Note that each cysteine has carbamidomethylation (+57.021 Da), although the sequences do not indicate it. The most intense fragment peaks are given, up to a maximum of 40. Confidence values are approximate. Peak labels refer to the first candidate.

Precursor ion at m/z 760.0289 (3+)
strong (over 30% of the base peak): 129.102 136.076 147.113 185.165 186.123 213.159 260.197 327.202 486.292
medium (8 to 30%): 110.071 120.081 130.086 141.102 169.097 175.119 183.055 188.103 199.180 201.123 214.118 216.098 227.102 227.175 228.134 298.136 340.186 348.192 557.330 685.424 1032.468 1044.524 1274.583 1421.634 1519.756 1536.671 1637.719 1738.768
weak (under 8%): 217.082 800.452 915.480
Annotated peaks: 120.081 Imm-F, 129.102 y1-H2O, 130.086 y1-NH3, 141.102 internal AP-CO, 147.113 y1, 169.097 internal AP, 185.165 a2, 186.123 internal NV-CO, 188.103 internal NT-CO, 213.159 b2, 214.118 internal NV, 216.098 internal NT, 217.082 internal TD, 227.102 internal PE, 228.134 internal LN, 260.197 y2, 327.202 b3, 340.186 internal PEI, 486.292 y4, 557.330 y5, 685.424 y6, 800.452 y7, 915.480 y8, 1044.524 y9, 1274.583 y11, 1421.634 y12, 1536.671 y13, 1637.719 y14, 1738.768 y15
Candidate peptides:
- VLNVNTTDFDDEDDKAPEIK	confident, 99%
Modifications: none; Calculated monoisotopic mass: 2277.0649 Da; Intensity explained: 83%; Bond coverage: 15 of 19; Order not shown by the fragments: V1-L2, V4-N5, P17-E18

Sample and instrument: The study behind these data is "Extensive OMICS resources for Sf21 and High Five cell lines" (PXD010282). The study covers Spodoptera frugiperda and Trichoplusia ni. Sample conditions: strain: Sf21; material: cells; extract: tryptic peptides, high pH reversed-phase prefractionated; method: MaxQuant Andromeda peak list, HCD FTMS. Enzyme used for proteolysis: trypsin. These are deconvoluted peaks, so an ion of higher charge, the precursor included, can appear at its 1+ m/z.